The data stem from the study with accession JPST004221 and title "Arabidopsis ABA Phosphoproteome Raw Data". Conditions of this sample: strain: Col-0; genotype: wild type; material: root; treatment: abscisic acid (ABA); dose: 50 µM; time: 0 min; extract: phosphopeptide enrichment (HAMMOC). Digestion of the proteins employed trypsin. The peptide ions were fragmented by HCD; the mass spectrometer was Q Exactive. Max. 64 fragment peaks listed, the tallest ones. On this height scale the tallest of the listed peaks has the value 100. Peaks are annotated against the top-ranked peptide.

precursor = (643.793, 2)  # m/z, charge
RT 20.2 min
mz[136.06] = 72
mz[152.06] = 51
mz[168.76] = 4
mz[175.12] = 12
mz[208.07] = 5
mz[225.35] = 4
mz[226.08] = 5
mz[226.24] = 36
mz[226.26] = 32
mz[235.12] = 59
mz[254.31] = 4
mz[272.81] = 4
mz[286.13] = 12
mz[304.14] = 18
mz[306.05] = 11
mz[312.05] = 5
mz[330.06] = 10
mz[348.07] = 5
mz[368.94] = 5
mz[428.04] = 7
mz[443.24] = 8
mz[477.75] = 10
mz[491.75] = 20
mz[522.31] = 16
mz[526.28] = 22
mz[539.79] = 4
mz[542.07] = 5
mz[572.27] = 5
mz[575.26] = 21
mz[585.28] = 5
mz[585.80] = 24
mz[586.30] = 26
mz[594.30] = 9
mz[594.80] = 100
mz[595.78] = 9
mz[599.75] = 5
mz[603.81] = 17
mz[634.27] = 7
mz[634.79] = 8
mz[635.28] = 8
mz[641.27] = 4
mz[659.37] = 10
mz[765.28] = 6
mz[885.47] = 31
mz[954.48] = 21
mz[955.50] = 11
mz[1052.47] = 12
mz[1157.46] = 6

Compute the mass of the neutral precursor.
1285.571 Da, i.e. (m/z − 1.00728) × 2.

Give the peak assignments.
y1 (175.12) | b2 (235.12) | b3-H3PO4 (304.14) | y7²⁺ (443.24) | y8-H3PO4²⁺ (477.75) | y4 (522.31) | y9-H3PO4²⁺ (526.28) | y9²⁺ (575.26) | parent-H3PO4²⁺ (594.80) | parent-H2O²⁺ (634.79) | parent-NH3²⁺ (635.28) | y5 (659.37) | b6 (765.28) | y7 (885.47) | y8-H3PO4 (954.48) | y8 (1052.47)

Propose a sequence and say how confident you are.
HPS[Phospho]PEHPLHR (prob. 99%)

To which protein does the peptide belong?
DDT domain-containing protein DDR4 (DDR4, F4IDY7), residues 430 to 439; it is shared, with other genes numbering 3.

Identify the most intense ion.
The ion at m/z 594.80 is parent-H3PO4²⁺, corresponding to the whole peptide after loss of phosphoric acid.

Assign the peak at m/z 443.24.
The ion at m/z 443.24 is y7²⁺, corresponding to the last 7 residues (PEHPLHR), charge 2+.

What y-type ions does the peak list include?
y1, y4, y5, y7, y8 and y9.